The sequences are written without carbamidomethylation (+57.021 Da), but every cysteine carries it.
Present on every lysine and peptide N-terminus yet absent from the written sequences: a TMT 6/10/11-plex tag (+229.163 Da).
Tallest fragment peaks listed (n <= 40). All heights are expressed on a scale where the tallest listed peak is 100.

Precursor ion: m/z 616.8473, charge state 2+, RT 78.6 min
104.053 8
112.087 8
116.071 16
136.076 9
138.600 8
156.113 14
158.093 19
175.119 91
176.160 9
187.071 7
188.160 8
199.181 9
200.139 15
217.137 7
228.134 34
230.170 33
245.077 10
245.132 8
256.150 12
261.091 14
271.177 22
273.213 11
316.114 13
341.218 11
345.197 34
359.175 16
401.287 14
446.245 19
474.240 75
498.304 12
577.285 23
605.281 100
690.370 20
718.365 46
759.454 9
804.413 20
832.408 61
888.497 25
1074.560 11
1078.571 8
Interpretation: DEMLNIIR
Chance of being right: 99%
Competing matches: none found
Chemical formula: C50[13C]4H94N13[15N]O16S
Precursor mass error: +0.2 ppm
Share of listed intensity explained: 84%
Bond coverage: 6 of 7
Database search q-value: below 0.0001
Source protein: Chromatin-remodeling complex ATPase chain Iswi (Iswi, Q24368)
Residues: 596-603
Organism: Drosophila melanogaster
Precursor neutral mass: 1231.680 Da
Peak annotations: {"104.053": "imm M", "112.087": "imm R-NH3", "158.093": "y1-NH3", "175.119": "y1", "200.139": "internal LN-CO", "217.137": "internal ML-CO", "228.134": "internal LN", "230.170": "tag ion", "245.132": "internal ML", "261.091": "internal EM", "271.177": "y2-NH3", "341.218": "internal LNI", "345.197": "b1", "359.175": "internal MLN", "401.287": "y3", "446.245": "a2", "474.240": "b2", "498.304": "y4-NH3", "577.285": "a3", "605.281": "b3", "690.370": "a4", "718.365": "b4", "759.454": "y6", "804.413": "a5", "832.408": "b5", "888.497": "y7"}

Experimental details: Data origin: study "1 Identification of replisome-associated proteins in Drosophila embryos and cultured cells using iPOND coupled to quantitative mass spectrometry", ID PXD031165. Sampled organism(s): Drosophila melanogaster. Conditions of this sample: material: whole embryos; time: 3-5 h after egg laying (post-MZT); extract: iPOND streptavidin pull-down of EdU-labelled nascent chromatin; multiplexed conditions: EdU pulse and thymidine chase replicates. Proteins were digested with trypsin. Fragmentation used: HCD.